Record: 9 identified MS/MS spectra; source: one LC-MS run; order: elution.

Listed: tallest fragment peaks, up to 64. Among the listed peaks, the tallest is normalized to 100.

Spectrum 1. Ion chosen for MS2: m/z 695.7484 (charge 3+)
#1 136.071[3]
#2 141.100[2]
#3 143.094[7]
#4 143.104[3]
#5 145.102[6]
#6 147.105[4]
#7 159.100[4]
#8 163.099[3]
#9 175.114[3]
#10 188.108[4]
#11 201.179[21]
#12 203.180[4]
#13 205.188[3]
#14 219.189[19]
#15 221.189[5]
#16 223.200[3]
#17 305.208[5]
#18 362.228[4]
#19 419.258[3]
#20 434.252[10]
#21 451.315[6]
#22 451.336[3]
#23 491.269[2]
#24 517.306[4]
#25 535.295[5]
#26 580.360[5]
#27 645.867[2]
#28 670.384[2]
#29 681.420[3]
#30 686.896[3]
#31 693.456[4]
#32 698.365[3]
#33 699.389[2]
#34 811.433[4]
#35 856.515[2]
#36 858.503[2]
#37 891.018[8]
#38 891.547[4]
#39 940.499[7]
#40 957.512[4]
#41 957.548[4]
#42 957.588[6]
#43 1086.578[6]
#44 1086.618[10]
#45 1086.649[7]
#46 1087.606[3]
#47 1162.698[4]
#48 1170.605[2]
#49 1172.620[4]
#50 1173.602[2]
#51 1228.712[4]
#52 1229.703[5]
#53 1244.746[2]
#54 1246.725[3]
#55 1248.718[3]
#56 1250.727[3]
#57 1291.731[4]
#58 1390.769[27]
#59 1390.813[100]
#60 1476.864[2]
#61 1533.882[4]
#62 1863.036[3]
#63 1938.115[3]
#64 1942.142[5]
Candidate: [iTRAQ8plex]-GGPVK[iTRAQ8plex]DELETK[iTRAQ8plex] 0.90
Identified fragments: 305.208 cleaved tag, 362.228 b1, 419.258 b2, 451.315 y1, 681.420 y3, 1162.698 b6, 1291.731 b7, 1533.882 b9

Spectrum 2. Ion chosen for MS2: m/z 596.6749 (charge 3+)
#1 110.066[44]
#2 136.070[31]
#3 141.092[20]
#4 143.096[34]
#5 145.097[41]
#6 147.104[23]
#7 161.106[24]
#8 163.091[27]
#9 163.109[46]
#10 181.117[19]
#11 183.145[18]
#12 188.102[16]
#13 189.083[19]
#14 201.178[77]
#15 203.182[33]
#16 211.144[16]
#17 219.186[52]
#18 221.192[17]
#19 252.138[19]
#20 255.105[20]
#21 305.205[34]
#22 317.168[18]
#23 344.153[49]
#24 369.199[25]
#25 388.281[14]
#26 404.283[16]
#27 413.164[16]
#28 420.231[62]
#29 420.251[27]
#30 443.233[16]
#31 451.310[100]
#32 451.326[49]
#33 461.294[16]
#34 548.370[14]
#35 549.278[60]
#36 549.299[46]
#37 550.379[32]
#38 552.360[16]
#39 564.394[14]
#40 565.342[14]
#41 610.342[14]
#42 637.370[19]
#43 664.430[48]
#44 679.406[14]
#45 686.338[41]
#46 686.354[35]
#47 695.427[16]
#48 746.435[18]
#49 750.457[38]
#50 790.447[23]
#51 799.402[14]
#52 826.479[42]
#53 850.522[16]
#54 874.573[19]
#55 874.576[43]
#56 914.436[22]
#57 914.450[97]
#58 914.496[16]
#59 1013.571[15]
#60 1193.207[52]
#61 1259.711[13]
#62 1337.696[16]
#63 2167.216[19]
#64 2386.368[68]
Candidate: [iTRAQ8plex]-DEHLDPINVK[iTRAQ8plex] 0.99
Identified fragments: 451.326 y1, 549.278 b2, 550.379 y2, 664.430 y3, 686.338 b3, 874.573 y5, 914.450 b5, 1337.696 b9

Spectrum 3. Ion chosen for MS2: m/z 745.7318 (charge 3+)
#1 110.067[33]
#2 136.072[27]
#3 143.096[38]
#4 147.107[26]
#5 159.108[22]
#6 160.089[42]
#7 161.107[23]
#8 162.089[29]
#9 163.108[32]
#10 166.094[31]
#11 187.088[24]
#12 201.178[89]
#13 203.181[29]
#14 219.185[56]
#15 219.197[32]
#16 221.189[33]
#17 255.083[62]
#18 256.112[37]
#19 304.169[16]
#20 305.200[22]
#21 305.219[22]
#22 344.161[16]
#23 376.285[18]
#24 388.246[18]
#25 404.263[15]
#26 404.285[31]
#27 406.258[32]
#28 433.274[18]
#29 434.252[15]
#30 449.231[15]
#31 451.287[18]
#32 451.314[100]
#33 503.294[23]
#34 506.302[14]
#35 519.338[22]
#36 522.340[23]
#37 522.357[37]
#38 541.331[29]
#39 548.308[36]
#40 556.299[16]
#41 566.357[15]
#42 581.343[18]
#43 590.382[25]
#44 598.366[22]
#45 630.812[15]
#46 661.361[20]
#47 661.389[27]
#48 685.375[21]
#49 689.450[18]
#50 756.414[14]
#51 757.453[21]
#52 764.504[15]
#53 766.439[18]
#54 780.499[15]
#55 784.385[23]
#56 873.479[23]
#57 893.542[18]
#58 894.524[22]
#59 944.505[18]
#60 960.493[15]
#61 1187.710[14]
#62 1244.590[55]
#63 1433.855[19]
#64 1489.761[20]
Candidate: [iTRAQ8plex]-VHGWETDNVEEIAK[iTRAQ8plex] 0.90
Identified fragments: 376.285 a1, 404.285 b1, 451.314 y1, 522.357 y2, 541.331 b2, 598.366 b3, 766.439 b4-H2O, 893.542 y5

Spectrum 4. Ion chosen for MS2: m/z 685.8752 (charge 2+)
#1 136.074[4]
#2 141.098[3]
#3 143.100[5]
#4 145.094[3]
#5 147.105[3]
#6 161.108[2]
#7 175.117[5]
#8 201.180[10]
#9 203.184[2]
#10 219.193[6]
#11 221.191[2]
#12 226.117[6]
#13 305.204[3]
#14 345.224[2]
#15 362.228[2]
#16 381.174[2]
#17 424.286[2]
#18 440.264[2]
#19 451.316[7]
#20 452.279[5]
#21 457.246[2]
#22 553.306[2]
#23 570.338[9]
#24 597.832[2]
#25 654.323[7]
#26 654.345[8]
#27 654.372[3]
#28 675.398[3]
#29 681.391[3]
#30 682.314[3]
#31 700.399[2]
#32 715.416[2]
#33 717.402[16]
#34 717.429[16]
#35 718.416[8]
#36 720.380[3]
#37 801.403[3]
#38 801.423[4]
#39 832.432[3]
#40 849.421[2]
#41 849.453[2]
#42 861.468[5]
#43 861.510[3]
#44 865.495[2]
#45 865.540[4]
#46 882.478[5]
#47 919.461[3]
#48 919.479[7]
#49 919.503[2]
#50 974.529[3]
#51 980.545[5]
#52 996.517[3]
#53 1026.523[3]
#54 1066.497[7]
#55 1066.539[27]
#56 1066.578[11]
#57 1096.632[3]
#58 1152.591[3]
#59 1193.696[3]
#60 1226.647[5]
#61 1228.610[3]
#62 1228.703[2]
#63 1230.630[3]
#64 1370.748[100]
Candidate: [iTRAQ8plex]-FSDFPQLGR 0.99
Identified fragments: 175.117 y1, 345.224 y3, 424.286 a1, 452.279 b1, 553.306 y5-NH3, 570.338 y5, 654.345 b3, 717.402 y6, 801.403 b4, 832.432 y7, 919.461 y8, 1026.523 b6

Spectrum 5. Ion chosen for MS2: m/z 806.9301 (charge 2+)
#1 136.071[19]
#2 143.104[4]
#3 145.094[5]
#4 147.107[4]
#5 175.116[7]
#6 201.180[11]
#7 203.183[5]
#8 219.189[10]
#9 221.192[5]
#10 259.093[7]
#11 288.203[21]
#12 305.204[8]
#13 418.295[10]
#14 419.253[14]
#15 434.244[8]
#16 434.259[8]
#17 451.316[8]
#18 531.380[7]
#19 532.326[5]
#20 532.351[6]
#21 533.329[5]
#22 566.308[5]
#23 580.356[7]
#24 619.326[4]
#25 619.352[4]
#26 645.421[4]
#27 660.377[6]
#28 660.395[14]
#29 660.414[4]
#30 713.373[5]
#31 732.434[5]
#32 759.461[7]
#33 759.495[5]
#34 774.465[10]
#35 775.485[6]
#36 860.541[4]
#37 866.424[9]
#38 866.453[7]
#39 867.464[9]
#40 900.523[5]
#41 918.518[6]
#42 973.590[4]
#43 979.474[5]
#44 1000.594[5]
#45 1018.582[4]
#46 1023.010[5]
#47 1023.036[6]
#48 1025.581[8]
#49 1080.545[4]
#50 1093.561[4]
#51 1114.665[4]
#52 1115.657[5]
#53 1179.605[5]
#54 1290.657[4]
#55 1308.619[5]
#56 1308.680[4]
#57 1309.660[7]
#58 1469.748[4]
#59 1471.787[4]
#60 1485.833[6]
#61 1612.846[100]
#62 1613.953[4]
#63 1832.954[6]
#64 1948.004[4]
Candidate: [iTRAQ8plex]-EVTHEFPFFR 0.90
Identified fragments: 175.116 y1, 434.259 b1, 533.329 b2, 566.308 y4, 713.373 y5, 979.474 y7, 1080.545 y8, 1179.605 y9, 1612.846 precursor

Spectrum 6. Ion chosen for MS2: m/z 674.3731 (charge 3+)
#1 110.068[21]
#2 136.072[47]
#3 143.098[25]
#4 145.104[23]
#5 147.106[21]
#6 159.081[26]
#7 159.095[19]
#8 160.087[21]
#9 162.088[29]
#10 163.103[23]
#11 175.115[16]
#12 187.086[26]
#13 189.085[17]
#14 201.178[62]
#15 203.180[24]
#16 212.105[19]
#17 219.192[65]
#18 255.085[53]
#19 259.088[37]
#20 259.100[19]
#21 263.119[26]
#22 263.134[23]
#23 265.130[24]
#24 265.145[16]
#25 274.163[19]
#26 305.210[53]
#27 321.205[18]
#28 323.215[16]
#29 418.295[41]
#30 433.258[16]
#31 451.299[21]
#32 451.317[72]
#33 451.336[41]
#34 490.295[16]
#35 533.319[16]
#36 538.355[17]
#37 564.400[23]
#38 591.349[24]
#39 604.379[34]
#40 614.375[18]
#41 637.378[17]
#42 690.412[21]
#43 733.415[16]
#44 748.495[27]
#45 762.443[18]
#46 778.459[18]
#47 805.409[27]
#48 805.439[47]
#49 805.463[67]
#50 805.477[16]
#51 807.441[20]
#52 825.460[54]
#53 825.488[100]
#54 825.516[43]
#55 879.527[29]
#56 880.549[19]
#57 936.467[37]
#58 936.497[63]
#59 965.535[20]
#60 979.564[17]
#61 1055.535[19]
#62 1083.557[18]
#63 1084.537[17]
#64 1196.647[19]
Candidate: [iTRAQ8plex]-GATGVDMFLPNYK[iTRAQ8plex] 0.98
Identified fragments: 451.317 y1, 591.349 b4, 614.375 y2, 690.412 b5, 805.439 b6, 825.488 y4, 936.467 b7, 1083.557 b8, 1196.647 b9

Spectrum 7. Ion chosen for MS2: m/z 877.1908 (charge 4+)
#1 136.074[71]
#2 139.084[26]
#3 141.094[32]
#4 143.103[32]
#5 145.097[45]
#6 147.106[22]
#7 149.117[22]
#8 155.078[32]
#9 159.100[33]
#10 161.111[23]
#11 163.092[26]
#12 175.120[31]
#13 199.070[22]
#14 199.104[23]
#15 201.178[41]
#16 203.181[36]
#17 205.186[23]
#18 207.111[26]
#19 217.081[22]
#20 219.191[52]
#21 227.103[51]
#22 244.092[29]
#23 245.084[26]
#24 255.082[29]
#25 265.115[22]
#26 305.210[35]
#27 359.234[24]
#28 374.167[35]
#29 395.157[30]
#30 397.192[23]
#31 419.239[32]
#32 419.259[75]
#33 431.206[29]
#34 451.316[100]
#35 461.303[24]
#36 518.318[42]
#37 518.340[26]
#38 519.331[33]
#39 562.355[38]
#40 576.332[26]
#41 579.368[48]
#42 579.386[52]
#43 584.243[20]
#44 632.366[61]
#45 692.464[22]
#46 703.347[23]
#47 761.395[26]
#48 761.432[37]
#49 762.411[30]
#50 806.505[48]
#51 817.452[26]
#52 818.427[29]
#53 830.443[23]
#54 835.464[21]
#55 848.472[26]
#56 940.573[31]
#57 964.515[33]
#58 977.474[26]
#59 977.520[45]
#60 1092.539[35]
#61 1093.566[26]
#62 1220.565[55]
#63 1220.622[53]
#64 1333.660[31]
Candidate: [iTRAQ8plex]-NVNESEDQLAYEGPEFTDLDENLQK[iTRAQ8plex] 0.90
Identified fragments: 136.074 imm. Y, 305.210 cleaved tag, 374.167 PEF internal, 419.259 b1, 451.316 y1, 518.318 b2, 562.355 y2-NH3, 579.368 y2, 632.366 b3, 692.464 y3, 761.395 b4, 806.505 y4, 830.443 b5-H2O, 977.474 b6, 1220.565 b8, 1333.660 b9

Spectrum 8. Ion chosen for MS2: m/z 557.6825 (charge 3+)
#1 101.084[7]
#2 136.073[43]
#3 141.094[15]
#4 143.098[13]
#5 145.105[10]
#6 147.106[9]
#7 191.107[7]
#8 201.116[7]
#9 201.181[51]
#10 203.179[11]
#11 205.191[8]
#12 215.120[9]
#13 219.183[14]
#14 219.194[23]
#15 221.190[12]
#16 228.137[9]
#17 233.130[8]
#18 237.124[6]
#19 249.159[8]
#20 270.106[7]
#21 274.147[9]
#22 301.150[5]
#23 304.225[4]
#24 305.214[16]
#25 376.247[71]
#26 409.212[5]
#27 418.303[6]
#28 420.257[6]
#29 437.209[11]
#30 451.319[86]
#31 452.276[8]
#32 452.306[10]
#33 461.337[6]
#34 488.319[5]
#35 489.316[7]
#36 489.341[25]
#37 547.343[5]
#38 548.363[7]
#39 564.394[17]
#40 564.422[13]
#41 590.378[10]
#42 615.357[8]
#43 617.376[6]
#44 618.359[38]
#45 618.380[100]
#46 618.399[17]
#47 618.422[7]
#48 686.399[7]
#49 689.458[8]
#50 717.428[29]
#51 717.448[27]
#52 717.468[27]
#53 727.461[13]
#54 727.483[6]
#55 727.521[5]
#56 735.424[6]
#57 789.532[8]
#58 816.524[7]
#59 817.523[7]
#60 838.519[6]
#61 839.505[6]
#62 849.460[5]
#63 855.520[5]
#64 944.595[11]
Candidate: [iTRAQ8plex]-ALEVVQYIK[iTRAQ8plex] 0.99
Identified fragments: 136.073 imm. Y, 228.137 VQ internal, 305.214 cleaved tag, 376.247 b1, 451.319 y1, 461.337 a2, 489.341 b2, 564.394 y2, 590.378 a3, 618.380 b3, 717.448 b4, 727.461 y3, 816.524 b5, 855.520 y4

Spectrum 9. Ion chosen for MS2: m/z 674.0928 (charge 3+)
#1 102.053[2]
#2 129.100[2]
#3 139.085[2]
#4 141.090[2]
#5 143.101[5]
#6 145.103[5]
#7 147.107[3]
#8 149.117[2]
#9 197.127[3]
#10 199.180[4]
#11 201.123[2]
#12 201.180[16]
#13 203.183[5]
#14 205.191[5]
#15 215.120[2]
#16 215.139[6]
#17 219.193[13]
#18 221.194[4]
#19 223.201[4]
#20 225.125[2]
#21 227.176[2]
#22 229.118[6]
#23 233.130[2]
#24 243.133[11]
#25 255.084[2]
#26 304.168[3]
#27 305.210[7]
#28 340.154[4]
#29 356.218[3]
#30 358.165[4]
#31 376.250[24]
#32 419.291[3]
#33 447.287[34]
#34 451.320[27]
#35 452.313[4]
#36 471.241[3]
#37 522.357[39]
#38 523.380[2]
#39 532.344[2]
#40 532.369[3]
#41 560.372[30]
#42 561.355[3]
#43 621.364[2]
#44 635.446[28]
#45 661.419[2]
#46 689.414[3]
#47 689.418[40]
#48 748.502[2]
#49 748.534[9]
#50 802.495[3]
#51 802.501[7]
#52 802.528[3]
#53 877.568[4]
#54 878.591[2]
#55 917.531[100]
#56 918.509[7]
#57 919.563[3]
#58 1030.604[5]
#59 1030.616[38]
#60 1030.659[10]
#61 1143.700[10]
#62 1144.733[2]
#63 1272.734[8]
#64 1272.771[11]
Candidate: [iTRAQ8plex]-AAIELDLLEIIAK[iTRAQ8plex] 0.99
Identified fragments: 199.180 LL-CO internal, 201.123 LD-CO internal, 215.139 IE-CO internal, 225.125 IE-H2O internal, 227.176 LL internal, 229.118 LD internal, 243.133 IE internal, 356.218 IEL internal, 376.250 b1, 419.291 a2, 447.287 b2, 451.320 y1, 522.357 y2, 532.369 a3, 560.372 b3, 635.446 y3, 661.419 a4, 689.414 b4, 748.534 y4, 802.495 b5, 877.568 y5, 917.531 b6, 1030.604 b7, 1143.700 b8, 1272.734 b9

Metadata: Source species: Arachis hypogaea. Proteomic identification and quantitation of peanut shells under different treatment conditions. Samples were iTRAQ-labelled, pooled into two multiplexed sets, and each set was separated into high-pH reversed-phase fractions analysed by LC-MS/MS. Conditions of this sample: run type: fraction series; material: shell; extract: high-pH reversed-phase peptide fraction; itraq channels: mixed treatment conditions. The digestion used trypsin. Which instrument? TripleTOF 5600.